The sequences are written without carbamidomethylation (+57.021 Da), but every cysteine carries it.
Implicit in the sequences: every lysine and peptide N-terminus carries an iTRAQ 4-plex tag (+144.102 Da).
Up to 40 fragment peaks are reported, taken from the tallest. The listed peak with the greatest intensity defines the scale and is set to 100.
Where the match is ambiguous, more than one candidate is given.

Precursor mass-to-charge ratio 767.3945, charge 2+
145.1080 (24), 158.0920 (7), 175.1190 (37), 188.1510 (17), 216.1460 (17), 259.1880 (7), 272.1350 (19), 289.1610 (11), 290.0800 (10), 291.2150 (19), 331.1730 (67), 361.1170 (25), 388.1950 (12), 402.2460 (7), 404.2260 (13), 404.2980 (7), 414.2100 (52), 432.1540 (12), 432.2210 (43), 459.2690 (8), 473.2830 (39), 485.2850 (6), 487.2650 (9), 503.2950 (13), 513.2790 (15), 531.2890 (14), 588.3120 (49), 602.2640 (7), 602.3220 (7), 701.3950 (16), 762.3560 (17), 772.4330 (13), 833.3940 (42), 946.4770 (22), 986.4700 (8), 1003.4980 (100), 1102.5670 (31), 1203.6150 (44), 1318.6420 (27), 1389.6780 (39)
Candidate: ADTVGLACEAINR [99%]
Elemental formula: C60[13C]3H108N19[15N]O22S
Precursor mass error: +0.4 ppm
Bonds covered: 12 of 12
Protein: DnaJ heat shock protein family (Hsp40) member C13 (Dnajc13, D4AFX7)
Order taken from the database: none
Annotated peaks: [(145.11, "tag ion"), (158.09, "y1-NH3"), (175.12, "y1"), (188.15, "a1"), (216.15, "b1"), (272.14, "y2-NH3"), (289.16, "y2"), (290.08, "CE internal"), (331.17, "b2"), (361.12, "ACE internal"), (402.25, "y3"), (404.23, "a3"), (414.21, "b3-H2O"), (432.15, "ACEA internal"), (432.22, "b3"), (473.28, "y4"), (503.30, "a4"), (513.28, "b4-H2O"), (531.29, "b4"), (588.31, "b5"), (602.32, "y5"), (701.40, "b6"), (762.36, "y6"), (772.43, "b7"), (833.39, "y7"), (946.48, "y8"), (986.47, "y9-NH3"), (1003.50, "y9"), (1102.57, "y10"), (1203.62, "y11"), (1318.64, "y12")]

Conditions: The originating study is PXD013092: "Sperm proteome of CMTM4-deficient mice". Source organism: Mus musculus. Experimental condition: material: sperm; itraq mix: Cmtm4 knockout and wild type. Enzyme: trypsin. Measurements were performed with Q Exactive as the instrument.